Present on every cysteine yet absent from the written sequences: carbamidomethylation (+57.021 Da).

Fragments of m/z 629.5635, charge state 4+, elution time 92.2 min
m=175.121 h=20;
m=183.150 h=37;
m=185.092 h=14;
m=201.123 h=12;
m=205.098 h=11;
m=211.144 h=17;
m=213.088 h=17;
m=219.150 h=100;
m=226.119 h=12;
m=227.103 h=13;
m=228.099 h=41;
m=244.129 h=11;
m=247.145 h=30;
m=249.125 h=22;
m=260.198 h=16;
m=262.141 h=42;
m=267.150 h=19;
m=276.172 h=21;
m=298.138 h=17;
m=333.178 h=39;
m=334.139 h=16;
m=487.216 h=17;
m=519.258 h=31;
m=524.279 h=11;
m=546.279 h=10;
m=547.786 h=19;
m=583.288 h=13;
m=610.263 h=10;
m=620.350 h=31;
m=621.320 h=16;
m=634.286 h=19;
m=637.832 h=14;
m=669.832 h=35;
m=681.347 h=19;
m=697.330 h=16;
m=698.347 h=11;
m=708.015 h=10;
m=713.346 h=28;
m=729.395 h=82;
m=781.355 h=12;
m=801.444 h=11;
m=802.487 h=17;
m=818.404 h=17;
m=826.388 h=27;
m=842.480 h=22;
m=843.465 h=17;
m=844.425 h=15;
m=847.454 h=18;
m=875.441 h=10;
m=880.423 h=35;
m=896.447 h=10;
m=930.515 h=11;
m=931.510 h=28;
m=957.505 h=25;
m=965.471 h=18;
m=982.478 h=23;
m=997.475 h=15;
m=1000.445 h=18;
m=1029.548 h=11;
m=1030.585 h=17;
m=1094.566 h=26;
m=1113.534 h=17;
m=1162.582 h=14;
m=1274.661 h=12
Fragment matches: 262.14 (y2 +DK), 333.18 (y3 +A), 519.26 (y4 +W), 729.40 (y6 +PL), 842.48 (y7 +I), 957.51 (y8 +D), 1094.57 (y9 +H), 547.79 (y9 2+), 669.83 (y11 2+ +PM(+15.99)), 713.35 (y12 2+ +S), 875.44 (y16 2+), 997.48 (y18 2+ +DE), 708.02 (y19 3+ +K), 247.15 (b2 +VF), 880.42 (b8), 637.83 (b12 2+), 244.13 (y2-H2O), 1274.66 (y11-CH4SO), 681.35 (y12-CH4SO 2+), 965.47 (y18-CH4SO 2+), 219.15 (a2), 183.15 (int. PI-CO), 185.09 (int. SP), 201.12 (int. IS), 211.14 (int. PI), 276.17 (int. FK), 583.29 (int. PLWAD), 610.26 (int. PM(+15.99)HDI)
ID: VFFKDEGGPISPM(+15.99)HDIPLWADK - 0.99
Mods: oxidation on M13 | Elemental formula: C117H171N27O33S | Theoretical neutral mass: 2514.2253 Da | Error: -0.2 ppm | Share of listed intensity explained: 55% | Precursor neutral mass: 2514.225 Da

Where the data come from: The sample was taken from Bombyx mori. Conditions of this sample: material: whole animal; time: pupa, day 3 post-pupation; stage: pupa. Proteolysis was carried out with trypsin. Peptides were fragmented with HCD and the spectra were recorded on Orbitrap Exploris 480.